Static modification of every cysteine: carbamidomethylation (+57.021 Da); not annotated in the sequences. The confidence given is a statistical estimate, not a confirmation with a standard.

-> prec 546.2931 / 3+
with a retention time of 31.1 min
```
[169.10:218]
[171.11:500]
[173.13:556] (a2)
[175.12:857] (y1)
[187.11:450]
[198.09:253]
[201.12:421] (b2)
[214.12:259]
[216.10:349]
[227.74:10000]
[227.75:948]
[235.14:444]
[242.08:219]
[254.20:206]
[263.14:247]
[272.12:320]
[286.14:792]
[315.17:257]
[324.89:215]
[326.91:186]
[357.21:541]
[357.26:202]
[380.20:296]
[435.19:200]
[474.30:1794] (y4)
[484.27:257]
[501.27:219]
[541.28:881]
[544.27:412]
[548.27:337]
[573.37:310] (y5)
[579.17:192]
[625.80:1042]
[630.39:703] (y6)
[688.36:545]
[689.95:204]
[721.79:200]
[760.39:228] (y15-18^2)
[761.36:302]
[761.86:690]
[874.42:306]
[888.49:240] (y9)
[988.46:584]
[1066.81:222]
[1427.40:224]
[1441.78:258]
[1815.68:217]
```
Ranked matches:
1) VTVNTAYGSNGVSVLR, 90%
Elemental formula: C70H117N21O24
Cleavages seen: 6 of 15
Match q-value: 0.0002
Precursor neutral mass: 1635.857 Da
Further peaks fit a co-eluting peptide: LGDVYVNDAFGTAHR, charge 3, m/z 545.60; its peaks: 171.11: b2, 286.14: b3, 541.28: y5, 548.27: b5, 688.36: y6, 874.42: y8, 988.46: y9

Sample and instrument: The peptides result from digestion with trypsin. Fragmentation mode: HCD.